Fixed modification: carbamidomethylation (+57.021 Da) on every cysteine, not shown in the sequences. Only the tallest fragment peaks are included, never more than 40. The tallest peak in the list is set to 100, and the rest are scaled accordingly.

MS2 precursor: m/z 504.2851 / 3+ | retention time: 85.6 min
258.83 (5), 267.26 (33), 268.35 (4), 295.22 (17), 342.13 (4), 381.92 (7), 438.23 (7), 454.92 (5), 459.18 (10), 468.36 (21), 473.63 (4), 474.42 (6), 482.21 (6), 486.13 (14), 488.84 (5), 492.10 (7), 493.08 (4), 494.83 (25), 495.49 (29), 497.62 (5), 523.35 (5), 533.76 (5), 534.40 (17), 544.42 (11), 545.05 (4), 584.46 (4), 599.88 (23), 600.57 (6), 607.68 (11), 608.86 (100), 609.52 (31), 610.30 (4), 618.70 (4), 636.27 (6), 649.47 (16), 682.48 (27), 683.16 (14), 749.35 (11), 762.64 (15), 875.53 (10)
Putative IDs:
* FFEVILIDPFHK[Label:13C(6)] (0.99)
Mods: a heavy SILAC label on K12
Molecular formula: C70[13C]6H109N15O17
Mass error: +0.5 ppm
Intensity explained: 61%
Cleavages seen: 8 of 11
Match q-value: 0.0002
Species: Mus musculus
Neutral mass: 1509.833 Da
Order taken from the database: P9-K12
Peak identities:
mz,ion
267.26,a2
295.22,b2
381.92,y6++
438.23,y7++
494.83,y8++
523.35,b4
534.40,y4
544.42,y9++
599.88,y10-H2O++
608.86,y10++
636.27,b5
649.47,y5
682.48,y11++
749.35,b6
762.64,y6
875.53,y7

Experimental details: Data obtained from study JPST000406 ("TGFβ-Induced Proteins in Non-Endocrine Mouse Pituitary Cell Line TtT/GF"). The origin of the sample is Mus musculus. Sample details: strain: TtT/GF; material: cultured cells; silac mix: vehicle (light) and TGFβ (heavy); fraction: fraction 9. Proteins were digested with trypsin. The instrument was LTQ Orbitrap. MS2 resolution: low (0.5 m/z tolerance).